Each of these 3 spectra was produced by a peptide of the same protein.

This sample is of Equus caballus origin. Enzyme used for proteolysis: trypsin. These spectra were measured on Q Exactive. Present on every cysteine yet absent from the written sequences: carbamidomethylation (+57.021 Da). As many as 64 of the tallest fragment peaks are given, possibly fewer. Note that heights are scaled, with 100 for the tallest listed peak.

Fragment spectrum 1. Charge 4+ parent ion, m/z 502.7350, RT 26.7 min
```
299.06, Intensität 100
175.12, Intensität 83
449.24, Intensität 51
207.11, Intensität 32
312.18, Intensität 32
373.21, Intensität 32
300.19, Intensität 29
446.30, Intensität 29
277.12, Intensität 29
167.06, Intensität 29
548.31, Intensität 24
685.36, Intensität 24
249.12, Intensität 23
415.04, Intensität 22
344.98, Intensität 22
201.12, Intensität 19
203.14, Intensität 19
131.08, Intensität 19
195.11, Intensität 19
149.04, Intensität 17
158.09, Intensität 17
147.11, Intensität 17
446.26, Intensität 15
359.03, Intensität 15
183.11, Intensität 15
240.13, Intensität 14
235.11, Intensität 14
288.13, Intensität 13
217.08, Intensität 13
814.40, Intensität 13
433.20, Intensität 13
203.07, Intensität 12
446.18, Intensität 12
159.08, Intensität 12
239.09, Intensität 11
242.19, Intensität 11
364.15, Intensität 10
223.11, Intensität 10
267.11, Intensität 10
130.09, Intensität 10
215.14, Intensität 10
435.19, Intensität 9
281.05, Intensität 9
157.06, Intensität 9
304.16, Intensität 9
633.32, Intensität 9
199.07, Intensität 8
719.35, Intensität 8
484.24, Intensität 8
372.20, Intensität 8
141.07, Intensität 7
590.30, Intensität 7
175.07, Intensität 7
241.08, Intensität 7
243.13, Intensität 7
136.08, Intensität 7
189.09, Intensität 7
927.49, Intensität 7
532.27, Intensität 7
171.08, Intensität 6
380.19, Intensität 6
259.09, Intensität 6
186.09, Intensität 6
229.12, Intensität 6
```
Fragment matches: 131.08 (a2) | 141.07 (b2-H2O) | 158.09 (y1-NH3) | 159.08 (b2) | 175.12 (y1) | 288.13 (b3-H2O) | 312.18 (y2) | 364.15 (int SFE) | 380.19 (int LEH) | 435.19 (b4) | 449.24 (y3) | 548.31 (y4) | 685.36 (y5) | 814.40 (y6) | 927.49 (y7)
Assignment: ASFEVSDSEELEHVHHR
P(correct): 0.99

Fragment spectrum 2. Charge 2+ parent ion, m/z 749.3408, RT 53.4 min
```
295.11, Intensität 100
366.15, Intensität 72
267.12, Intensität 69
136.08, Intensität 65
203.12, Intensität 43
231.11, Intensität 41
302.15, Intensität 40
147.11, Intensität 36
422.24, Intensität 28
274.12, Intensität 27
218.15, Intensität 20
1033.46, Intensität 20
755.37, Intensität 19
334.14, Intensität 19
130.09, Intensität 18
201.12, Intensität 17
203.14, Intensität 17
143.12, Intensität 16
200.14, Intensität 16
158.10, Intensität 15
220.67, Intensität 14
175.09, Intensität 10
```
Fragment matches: 130.09 (y1-NH3) | 136.08 (Y immonium) | 147.11 (y1) | 200.14 (y2-H2O) | 201.12 (y2-NH3) | 218.15 (y2) | 231.11 (b2-CH4SO) | 267.12 (a2) | 295.11 (b2) | 302.15 (b3-CH4SO) | 334.14 (int GFE) | 366.15 (b3) | 422.24 (y4) | 755.37 (y7) | 1033.46 (y9)
Assignment: M(+15.99)FAVYDGFEGFAK
P(correct): 0.99

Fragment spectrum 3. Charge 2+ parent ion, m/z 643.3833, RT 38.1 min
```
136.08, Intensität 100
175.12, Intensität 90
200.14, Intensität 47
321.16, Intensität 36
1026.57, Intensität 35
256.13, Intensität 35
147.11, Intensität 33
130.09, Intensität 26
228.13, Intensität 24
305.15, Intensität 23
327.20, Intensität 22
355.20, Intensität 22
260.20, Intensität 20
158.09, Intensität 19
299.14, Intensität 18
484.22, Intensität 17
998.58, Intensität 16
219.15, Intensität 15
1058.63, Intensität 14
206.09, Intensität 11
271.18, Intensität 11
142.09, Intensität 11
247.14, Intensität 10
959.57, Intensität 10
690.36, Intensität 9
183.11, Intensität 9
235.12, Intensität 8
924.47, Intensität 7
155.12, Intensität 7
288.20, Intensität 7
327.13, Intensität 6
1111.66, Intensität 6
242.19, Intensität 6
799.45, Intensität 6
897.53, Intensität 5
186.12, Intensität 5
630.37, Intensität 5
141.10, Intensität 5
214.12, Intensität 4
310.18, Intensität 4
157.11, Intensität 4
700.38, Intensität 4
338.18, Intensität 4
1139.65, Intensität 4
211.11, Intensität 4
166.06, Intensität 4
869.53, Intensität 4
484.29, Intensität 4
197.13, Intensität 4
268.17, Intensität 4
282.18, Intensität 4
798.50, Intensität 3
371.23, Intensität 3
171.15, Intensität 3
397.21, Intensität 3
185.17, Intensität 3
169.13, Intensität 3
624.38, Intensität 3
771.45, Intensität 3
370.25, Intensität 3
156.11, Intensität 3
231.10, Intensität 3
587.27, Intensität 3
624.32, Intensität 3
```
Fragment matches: 130.09 (y1-NH3) | 147.11 (y1) | 200.14 (a2) | 211.11 (b2-NH3) | 228.13 (b2) | 242.19 (y2-H2O) | 260.20 (y2) | 268.17 (int PVA) | 310.18 (b3-NH3) | 327.20 (b3) | 371.23 (y3-H2O) | 397.21 (int PVAE) | 630.37 (b5) | 869.53 (a8) | 897.53 (b8) | 959.57 (y8) | 998.58 (a9) | 1026.57 (b9) | 1058.63 (y9) | 1111.66 (a10) | 1139.65 (b10)
Assignment: NLVFRPVAELK
P(correct): 0.99

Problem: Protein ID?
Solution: ATP-dependent 6-phosphofructokinase (PFKP, A0A5F5PZA2).

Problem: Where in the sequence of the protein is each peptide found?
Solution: MFAVYDGFEGFAK (504-516), NLVFRPVAELK (787-797), ASFEVSDSEELEHVHHR (827-843).

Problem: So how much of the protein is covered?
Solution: 41 out of 851 residues (5%).